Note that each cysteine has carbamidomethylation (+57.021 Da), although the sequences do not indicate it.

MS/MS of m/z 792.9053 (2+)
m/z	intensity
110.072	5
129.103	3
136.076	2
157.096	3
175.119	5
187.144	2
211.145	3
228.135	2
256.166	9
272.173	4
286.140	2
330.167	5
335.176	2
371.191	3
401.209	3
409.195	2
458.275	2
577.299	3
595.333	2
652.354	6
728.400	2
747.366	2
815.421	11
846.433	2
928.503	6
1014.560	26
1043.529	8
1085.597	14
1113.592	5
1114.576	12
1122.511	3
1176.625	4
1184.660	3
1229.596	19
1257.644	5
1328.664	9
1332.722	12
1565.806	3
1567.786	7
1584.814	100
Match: HDRPFLLSMANAGR, 60%
Measured neutral mass: 1583.796 Da
Peak annotations:
175.12 y1
1176.63 y11
1332.72 y12
409.20 b3
401.21 y8-H2O++
1584.81 prec
110.07 imm. H

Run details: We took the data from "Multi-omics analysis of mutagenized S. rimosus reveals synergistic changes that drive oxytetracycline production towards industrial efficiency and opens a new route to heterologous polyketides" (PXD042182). Material from Streptomyces rimosus subsp. rimosus was analysed. Sample conditions: material: cells. Cleavage enzyme: trypsin. MS instrument: Q Exactive HF. Processing: isotope clusters collapsed and converted to charge 1; other peaks left as measured.